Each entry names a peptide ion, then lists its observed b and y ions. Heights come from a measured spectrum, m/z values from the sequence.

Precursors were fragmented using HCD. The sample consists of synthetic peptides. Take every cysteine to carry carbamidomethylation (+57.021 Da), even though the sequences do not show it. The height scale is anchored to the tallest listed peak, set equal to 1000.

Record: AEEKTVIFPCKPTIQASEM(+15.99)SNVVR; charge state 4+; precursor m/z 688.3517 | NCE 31
175.119; 557 (y1)
201.087; 192 (b2)
274.187; 302 (y2)
330.130; 102 (b3)
361.187; 77 (y6^2+)
373.256; 148 (y3)
425.708; 43 (y7^2+)
458.225; 122 (b4)
459.750; 52 (b8^2+)
469.224; 107 (y8^2+)
487.299; 251 (y4)
504.743; 64 (y9^2+)
559.272; 166 (b5)
574.331; 905 (y5)
611.638; 41 (y16^3+)
634.333; 43 (b17^3+)
658.341; 645 (b6)
698.355; 118 (y18^3+)
721.366; 676 (y6)
724.364; 98 (y13^2+)
751.390; 111 (b13^2+)
771.425; 1000 (b7)
788.412; 182 (y14^2+)
807.932; 168 (b14^2+)
850.409; 363 (y7)
859.429; 111 (b23^3+)
868.427; 138 (y15^2+)
871.961; 105 (b15^2+)
907.479; 67 (b16^2+)
916.953; 258 (y16^2+)
918.493; 620 (b8)
937.441; 451 (y8)
990.487; 160 (y17^2+)
1008.478; 310 (y9)
1136.536; 56 (y10)
1175.577; 45 (b10)
1447.721; 98 (y13)

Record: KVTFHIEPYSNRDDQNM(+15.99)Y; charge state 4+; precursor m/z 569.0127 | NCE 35
182.081; 1000 (y1)
228.171; 77 (b2)
307.176; 330 (b5^2+)
329.117; 136 (y2)
329.218; 29 (b3)
363.719; 182 (b6^2+)
428.240; 623 (b7^2+)
443.159; 19 (y3)
476.287; 108 (b4)
476.766; 148 (b8^2+)
491.593; 14 (b12^3+)
558.298; 61 (b9^2+)
568.278; 154 (b14^3+)
601.814; 18 (b10^2+)
610.964; 308 (b15^3+)
613.346; 570 (b5)
648.978; 117 (b16^3+)
851.913; 211 (b14^2+)
855.472; 175 (b7)
915.942; 327 (b15^2+)
972.964; 173 (b16^2+)

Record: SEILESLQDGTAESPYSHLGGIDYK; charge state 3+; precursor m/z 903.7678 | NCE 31
147.113; 135 (y1)
217.082; 1000 (b2)
310.176; 480 (y2)
330.166; 834 (b3)
425.203; 104 (y3)
443.250; 190 (b4)
572.293; 82 (b5)
625.314; 91 (y11^2+)
652.330; 252 (y6)
668.830; 106 (y12^2+)
765.414; 184 (y7)
847.905; 151 (y16^2+)
902.473; 76 (y8)
905.418; 167 (y17^2+)
969.447; 114 (y18^2+)
989.505; 118 (y9)
1025.990; 85 (y19^2+)
1069.505; 149 (y20^2+)
1134.027; 124 (y21^2+)
1190.569; 89 (y22^2+)
1249.621; 339 (y11)
1336.653; 261 (y12)
1465.696; 103 (y13)
1536.733; 138 (y14)
1809.829; 71 (y17)

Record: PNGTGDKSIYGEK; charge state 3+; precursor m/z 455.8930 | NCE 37
147.113; 629 (y1)
212.103; 358 (b2)
269.124; 95 (b3)
276.155; 132 (y2)
333.177; 722 (y3)
370.172; 78 (b4)
412.729; 46 (y7^2+)
496.240; 1000 (y4)
498.753; 96 (y9^2+)
542.221; 126 (b6)
549.277; 87 (y10^2+)
577.788; 80 (y11^2+)
609.324; 282 (y5)
696.356; 571 (y6)
757.348; 61 (b8)
824.451; 117 (y7)
996.500; 99 (y9)